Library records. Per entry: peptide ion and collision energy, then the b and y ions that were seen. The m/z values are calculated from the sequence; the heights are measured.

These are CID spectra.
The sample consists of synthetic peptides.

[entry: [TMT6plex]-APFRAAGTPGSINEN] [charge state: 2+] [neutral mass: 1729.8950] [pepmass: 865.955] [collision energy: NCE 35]
   peak_mz  Intensity assignment
--------------------------------
    301.21       1899         b1
    376.15        300         y3
    398.26        100         b2
    489.23        200         y4
    501.29        300       b8++
    545.33        300         b3
    549.82        200       b9++
    576.26        300         y5
    578.33        400      b10++
    621.84       1801      b11++
    678.39       1200      b12++
    701.43        800         b4
    715.85        700      y14++
    730.34       5898         y7
    735.41       5298      b13++
    772.47        500         b5
    799.93      10000      b14++
    831.38        600         y8
    843.50       3301         b6
    888.41        100         y9
    900.53        900         b7
    959.44        300        y10
   1001.57       5298         b8
   1155.65        200        b10
   1242.68        600        b11
   1355.76       1500        b12
   1430.70       2900        y14
   1469.81        100        b13
//

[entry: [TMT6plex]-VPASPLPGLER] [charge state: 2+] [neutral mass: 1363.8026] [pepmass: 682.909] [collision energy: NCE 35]
   peak_mz  Intensity assignment
--------------------------------
    329.24       3799         b1
    426.29        100         b2
    497.33        200         b3
    571.32        400         y5
    584.36        400         b4
    781.46        600         y7
    794.50        900         b6
    868.49        300         y8
    939.53        200         y9
   1036.58      10000        y10
   1190.70        400        b10
//

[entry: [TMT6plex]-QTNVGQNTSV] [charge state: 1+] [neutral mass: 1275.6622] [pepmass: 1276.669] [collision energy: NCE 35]
   peak_mz  Intensity assignment
--------------------------------
    358.23        400         b1
    459.28       1899         b2
    573.32       6299         b3
    672.39      10000         b4
    704.36        400         y7
    729.41       2900         b5
    818.40        200         y8
    857.47       7998         b6
    919.45        800         y9
    971.51       8701         b7
   1072.56       9702         b8
   1159.59       7598         b9
//

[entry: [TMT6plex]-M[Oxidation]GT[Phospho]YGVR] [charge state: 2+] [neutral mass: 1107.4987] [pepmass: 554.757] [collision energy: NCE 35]
   peak_mz  Intensity assignment
--------------------------------
    175.12        700         y1
    274.19        700         y2
    331.21       1100         y3
    377.21        300         b1
    434.23        100         b2
    494.27      10000         y4
    615.24        600         b3
    732.31        100         y6
    778.30        100         b4
    835.33        700         b5
    934.39       1200         b6
//

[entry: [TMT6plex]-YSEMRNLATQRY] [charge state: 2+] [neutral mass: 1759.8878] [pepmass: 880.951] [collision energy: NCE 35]
   peak_mz  Intensity assignment
--------------------------------
    393.23       1042         b1
    466.24        208         y3
    480.27        521         b2
    562.29        208       b7++
    567.29        208         y4
    576.80       1250       y9++
    597.81        312       b8++
    609.31       2917         b3
    638.33        521         y5
    641.32        729      y10++
    648.33        312       b9++
    684.84        312      y11++
    712.36       1562      b10++
    740.35        417         b4
    751.41        938         y6
    790.41      10000      b11++
    865.45       1979         y7
    896.45        521         b5
   1010.49        625         b6
   1021.55        104         y8
   1123.58        417         b7
   1152.59       2084         y9
   1194.61        521         b8
   1295.66        312         b9
   1368.67        208        y11
   1423.72        625        b10
//

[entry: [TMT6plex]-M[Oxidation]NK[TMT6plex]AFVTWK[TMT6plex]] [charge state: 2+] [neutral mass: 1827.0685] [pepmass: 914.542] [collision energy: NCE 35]
   peak_mz  Intensity assignment
--------------------------------
    376.28       6299         y1
    377.21       1300         b1
    460.28        700       b4++
    491.25        800         b2
    533.81        300       b5++
    562.36       8501         y2
    583.34        800       b6++
    633.87       1899       b7++
    663.40      10000         y3
    669.42       1400       y7++
    726.91       2400       b8++
    762.47       3201         y4
    848.51       2200         b3
    909.54       1100         y5
    919.54        900         b4
    980.58       3301         y6
   1066.61       1300         b5
   1165.68       6001         b6
   1266.73       3201         b7
   1337.83        700         y7
   1451.88       1500         y8
   1452.81       2900         b8
//

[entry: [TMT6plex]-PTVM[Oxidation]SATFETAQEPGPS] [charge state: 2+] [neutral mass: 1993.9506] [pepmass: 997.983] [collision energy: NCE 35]
   peak_mz  Intensity assignment
--------------------------------
    357.18       5200         y4
    486.22        800         y5
    527.34        100         b3
    614.28        500         y6
    674.37        200         b4
    685.32        700         y7
    761.41        200         b5
    786.36       1100         y8
    832.44        700         b6
    915.41        500         y9
    933.49       1200         b7
   1062.47        400        y10
   1080.56        700         b8
   1163.52        300        y11
   1209.60       1200         b9
   1310.65        700        b10
   1381.69       1200        b11
   1509.75       1899        b12
   1638.79      10000        b13
   1792.86        200        b15
//

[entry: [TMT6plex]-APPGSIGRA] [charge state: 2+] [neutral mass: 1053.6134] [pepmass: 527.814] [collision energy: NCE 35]
   peak_mz  Intensity assignment
--------------------------------
    301.21       5000         b1
    329.19        600       y7++
    377.71       2700       y8++
    398.26        300         b2
    416.26        100         y4
    483.29       1600       b8++
    495.31        700         b3
    503.29        300         y5
    552.33        500         b4
    560.32        400         y6
    639.37        700         b5
    657.37        900         y7
    752.45        400         b6
    754.42      10000         y8
    809.47        200         b7
//

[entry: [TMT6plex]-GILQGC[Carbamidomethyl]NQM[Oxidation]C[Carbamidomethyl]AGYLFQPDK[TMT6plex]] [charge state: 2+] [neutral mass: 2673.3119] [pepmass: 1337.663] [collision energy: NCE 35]
   peak_mz  Intensity assignment
--------------------------------
    376.28       2059         y1
    400.28        294         b2
    513.36        883         b3
    588.36      10000         y3
    641.42       2354         b4
    698.44       1177         b5
    716.41       2059         y4
    787.88        294      y11++
    858.47        883         b6
    863.48       3530         y5
    972.51       1177         b7
    976.57       3235         y6
   1081.49        294      y16++
   1100.57       2059         b8
   1139.63        883         y7
   1196.65       3235         y8
   1247.61       2059         b9
   1267.69       1177         y9
   1407.64        588        b10
   1427.72       1177        y10
   1478.68       1177        b11
   1535.70        588        b12
   1574.75        588        y11
   1698.76       1471        b13
   1811.84       1471        b14
   1816.86        294        y13
   1958.91       1471        b15
   1976.89        294        y14
//

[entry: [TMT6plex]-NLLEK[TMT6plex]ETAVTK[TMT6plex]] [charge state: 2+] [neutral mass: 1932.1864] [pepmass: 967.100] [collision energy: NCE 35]
   peak_mz  Intensity assignment
--------------------------------
    344.21       3230         b1
    376.28       7383         y1
    457.30       2922         b2
    477.32       5845         y2
    528.84        615       b5++
    570.38       3538         b3
    576.39       3691         y3
    593.37       1538       b6++
    617.89       7539       y7++
    643.89       1230       b7++
    647.43       5386         y4
    679.41       1538       b8++
    682.41       1230       y8++
    699.42       5386         b4
    728.94       5229       b9++
    738.96        923       y9++
    748.48       7075         y5
    779.47       4460      b10++
    795.50       3384      y10++
    877.52       3845         y6
   1056.68       1846         b5
   1185.72       3691         b6
   1234.78       8306         y7
   1286.77       1384         b7
   1357.81       6768         b8
   1363.82       8154         y8
   1456.88       8306         b9
   1476.90       3538         y9
   1557.93      10000        b10
   1589.99       2307        y10
//

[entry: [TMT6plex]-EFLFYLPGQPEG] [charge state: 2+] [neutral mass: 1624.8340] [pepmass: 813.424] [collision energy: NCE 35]
   peak_mz  Intensity assignment
--------------------------------
    302.13       1700         y3
    584.27       7202         y6
    619.37        200         b3
    697.35       1600         y7
    766.43        600         b4
    860.41        400         y8
    929.50       1899         b5
   1007.48        200         y9
   1042.58      10000         b6
   1324.71       4700         b9
//

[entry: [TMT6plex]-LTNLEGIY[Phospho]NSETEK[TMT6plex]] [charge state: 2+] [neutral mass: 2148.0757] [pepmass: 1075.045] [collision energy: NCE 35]
   peak_mz  Intensity assignment
--------------------------------
    343.25       1000         b1
    376.28       2400         y1
    444.30       1000         b2
    505.32        900         y2
    558.34       3000         b3
    606.37       2800         y3
    671.43       3501         b4
    735.41        800         y4
    800.47      10000         b5
    822.44       1600         y5
    857.49       2400         b6
    903.92        100      y13++
    936.48       1500         y6
    970.58       3999         b7
   1179.51       3501         y7
   1213.61        900         b8
   1292.60        800         y8
   1327.65        900         b9
   1349.62       9702         y9
   1414.68        200        b10
   1478.66        500        y10
   1543.72        900        b11
   1591.75       1300        y11
   1644.77        100        b12
   1705.79        700        y12
   1773.81       1100        b13
   1806.84       1100        y13
//

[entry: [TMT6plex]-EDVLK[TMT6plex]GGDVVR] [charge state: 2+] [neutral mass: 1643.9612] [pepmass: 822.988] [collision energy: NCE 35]
   peak_mz  Intensity assignment
--------------------------------
    274.19        600         y2
    301.67        200       y6++
    359.21       1200         b1
    373.26       4700         y3
    474.24       8101         b2
    480.30        600       y7++
    488.28        700         y4
    522.33        300       b5++
    536.84        800       y8++
    545.30        200         y5
    550.84        200       b6++
    573.31       1600         b3
    579.35        300       b7++
    586.37      10000       y9++
    602.33       2000         y6
    636.86       3401       b8++
    643.89       4399      y10++
    686.39       3401         b4
    735.93       3701      b10++
    959.58       1600         y7
   1043.65       1600         b5
   1072.67       1500         y8
   1100.67        400         b6
   1157.69        500         b7
   1171.74       4900         y9
   1272.72       7500         b8
   1286.76       1700        y10
   1371.79       1000         b9
   1470.86       2100        b10
//

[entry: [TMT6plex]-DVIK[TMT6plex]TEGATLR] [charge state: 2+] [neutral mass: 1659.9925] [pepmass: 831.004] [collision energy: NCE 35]
   peak_mz  Intensity assignment
--------------------------------
    345.20       1200         b1
    389.25        200         y3
    444.27        800         b2
    460.29        200         y4
    508.33        200       b5++
    517.31       3101         y5
    552.83        400       y8++
    557.35        600         b3
    572.85        500       b6++
    601.36        500       b7++
    609.37        500       y9++
    636.88       1000       b8++
    646.35        400         y6
    658.91      10000      y10++
    687.41       1100       b9++
    743.95       1400      b10++
    747.40       1000         y7
    914.61        800         b4
   1015.66        400         b5
   1104.66       1100         y8
   1144.70       2400         b6
   1201.72        200         b7
   1217.74        800         y9
   1272.76        400         b8
   1316.81        900        y10
   1373.80        400         b9
   1486.89       1100        b10
//